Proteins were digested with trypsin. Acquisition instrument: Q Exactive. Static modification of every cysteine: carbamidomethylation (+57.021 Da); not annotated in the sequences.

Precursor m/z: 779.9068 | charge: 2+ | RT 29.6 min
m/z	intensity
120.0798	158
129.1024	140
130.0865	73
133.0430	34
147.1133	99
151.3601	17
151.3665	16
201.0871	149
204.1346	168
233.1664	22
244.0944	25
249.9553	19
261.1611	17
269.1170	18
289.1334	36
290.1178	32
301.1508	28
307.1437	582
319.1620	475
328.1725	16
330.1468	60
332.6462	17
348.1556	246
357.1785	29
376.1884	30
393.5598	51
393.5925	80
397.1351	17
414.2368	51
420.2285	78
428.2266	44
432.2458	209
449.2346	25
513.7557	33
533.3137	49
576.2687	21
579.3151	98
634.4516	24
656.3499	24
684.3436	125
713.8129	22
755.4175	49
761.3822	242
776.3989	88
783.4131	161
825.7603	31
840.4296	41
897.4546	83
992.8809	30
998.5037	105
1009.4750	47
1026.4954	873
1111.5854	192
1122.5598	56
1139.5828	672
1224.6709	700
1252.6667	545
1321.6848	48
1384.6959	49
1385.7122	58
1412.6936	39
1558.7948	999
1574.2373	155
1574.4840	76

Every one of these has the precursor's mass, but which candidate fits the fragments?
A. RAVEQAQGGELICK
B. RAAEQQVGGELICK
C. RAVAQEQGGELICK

RAAEQQVGGELICK, choice B.

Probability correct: 0.99
Assigned peaks: y(1)-H2O = 129.1024, y(1)-NH3 = 130.0865, Imm-C(cam) = 133.0430, y(1) = 147.1133, internal AE = 201.0871, internal GGE = 244.0944, y(2)-H2O = 289.1334, y(2)-NH3 = 290.1178, y(2) = 307.1437, internal GGEL = 357.1785, y(3) = 420.2285, b(4) = 428.2266, b(9)^2 = 449.2346, b(10)^2 = 513.7557, y(4) = 533.3137, a(6) = 656.3499, b(6) = 684.3436, a(7) = 755.4175, y(7) = 776.3989, b(7) = 783.4131, b(8) = 840.4296, b(9) = 897.4546, a(10) = 998.5037, b(10)-NH3 = 1009.4750, b(10) = 1026.4954, a(11) = 1111.5854, b(11)-NH3 = 1122.5598, b(11) = 1139.5828, a(12) = 1224.6709, b(12) = 1252.6667, y(13)-H2O = 1384.6959, b(13) = 1412.6936, precursor = 1558.7948